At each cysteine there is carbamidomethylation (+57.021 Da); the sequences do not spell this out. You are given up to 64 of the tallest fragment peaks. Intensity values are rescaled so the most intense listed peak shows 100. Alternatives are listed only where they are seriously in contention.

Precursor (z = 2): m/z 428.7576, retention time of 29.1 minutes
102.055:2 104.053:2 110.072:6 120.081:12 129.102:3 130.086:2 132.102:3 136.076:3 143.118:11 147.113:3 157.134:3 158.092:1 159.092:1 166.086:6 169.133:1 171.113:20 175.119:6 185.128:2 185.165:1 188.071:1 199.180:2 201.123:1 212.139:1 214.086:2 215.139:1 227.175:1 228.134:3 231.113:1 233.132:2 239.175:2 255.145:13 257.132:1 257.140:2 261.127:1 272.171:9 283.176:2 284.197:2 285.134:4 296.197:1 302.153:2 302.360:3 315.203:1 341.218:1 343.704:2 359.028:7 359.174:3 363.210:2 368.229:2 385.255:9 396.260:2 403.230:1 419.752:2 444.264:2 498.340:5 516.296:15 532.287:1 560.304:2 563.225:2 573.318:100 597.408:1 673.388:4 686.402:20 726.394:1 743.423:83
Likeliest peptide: IGIGMLPR (firm, 99%)
PTMs: none
Formula: C38H69N11O9S
Monoisotopic mass: 855.5000 Da
Error: +0.7 ppm
Intensity explained: 75%
Bonds covered: 7 of 7
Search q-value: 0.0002
Observed mass: 855.501 Da
Fragment assignments: immonium M = 104.053; a2 = 143.118; y1-NH3 = 158.092; b2 = 171.113; y1 = 175.119; int GIG = 228.134; y2-NH3 = 255.145; y2 = 272.171; b3 = 284.197; int IGM = 302.153; b4 = 341.218; y6^2+ = 343.704; int GIGM = 359.174; y3-NH3 = 368.229; y3 = 385.255; precursor-H2O^2+ = 419.752; y4 = 516.296; y5 = 573.318; y6 = 686.402; y7-NH3 = 726.394; y7 = 743.423

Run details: The sample derives from Legionella pneumophila. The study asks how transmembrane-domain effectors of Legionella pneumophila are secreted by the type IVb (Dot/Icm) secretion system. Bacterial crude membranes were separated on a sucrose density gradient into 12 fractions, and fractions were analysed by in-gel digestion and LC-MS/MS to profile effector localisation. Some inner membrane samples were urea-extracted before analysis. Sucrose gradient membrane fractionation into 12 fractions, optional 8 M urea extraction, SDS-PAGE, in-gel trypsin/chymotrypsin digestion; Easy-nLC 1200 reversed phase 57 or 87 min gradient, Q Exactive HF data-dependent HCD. The peptides come from proteins digested with trypsin. Peptides were fragmented with HCD.